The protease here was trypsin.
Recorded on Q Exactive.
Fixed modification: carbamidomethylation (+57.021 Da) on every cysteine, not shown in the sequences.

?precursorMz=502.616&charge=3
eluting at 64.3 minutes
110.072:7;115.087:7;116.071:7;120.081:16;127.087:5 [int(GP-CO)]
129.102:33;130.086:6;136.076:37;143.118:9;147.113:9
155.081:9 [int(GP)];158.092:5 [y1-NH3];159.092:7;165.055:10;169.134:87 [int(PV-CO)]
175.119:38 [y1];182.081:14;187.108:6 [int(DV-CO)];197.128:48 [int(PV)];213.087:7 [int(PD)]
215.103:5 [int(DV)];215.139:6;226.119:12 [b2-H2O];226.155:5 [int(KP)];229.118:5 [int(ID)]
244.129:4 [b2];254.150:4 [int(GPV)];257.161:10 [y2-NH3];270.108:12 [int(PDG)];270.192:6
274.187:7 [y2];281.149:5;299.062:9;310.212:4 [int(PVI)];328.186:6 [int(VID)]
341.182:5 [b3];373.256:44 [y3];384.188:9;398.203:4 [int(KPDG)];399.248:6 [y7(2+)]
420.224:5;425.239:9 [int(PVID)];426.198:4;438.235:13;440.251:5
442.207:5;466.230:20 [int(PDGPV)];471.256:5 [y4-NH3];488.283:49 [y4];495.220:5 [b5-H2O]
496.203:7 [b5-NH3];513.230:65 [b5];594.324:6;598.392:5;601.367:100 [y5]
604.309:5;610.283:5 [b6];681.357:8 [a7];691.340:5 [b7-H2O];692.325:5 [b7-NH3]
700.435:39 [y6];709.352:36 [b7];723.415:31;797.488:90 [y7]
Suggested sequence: DKPDGPVPVIDVVR 0.95
Mods: none
Theoretical neutral mass: 1504.8249 Da
Measured neutral mass: 1504.826 Da